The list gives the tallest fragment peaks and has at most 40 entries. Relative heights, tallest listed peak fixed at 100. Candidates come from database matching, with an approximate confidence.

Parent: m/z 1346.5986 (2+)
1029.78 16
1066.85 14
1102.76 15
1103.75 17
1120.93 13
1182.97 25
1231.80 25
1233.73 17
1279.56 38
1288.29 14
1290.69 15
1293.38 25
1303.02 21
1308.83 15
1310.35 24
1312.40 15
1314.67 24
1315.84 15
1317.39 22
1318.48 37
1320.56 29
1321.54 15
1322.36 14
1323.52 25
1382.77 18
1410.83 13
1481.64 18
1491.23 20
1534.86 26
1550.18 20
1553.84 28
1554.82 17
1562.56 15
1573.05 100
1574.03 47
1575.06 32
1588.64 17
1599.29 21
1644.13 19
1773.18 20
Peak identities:
1233.73: y15
1573.05: y20
1574.03: y20 iso1
Proposed sequence: MYQGGGGAAAGGAAPGGGAGFGGGSGGSDGPGPK, toss-up
Measured neutral mass: 2691.183 Da

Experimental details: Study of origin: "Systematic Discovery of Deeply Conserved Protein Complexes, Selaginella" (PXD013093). The biological material was derived from Selaginella moellendorffii. Sample details: run type: fraction series; material: green tissue; extract: native protein extract, size exclusion chromatography; fraction: SEC fraction 23. Proteolysis: trypsin. The instrument was Orbitrap Fusion Lumos. Low-resolution MS/MS; allow 0.5 m/z on fragment masses.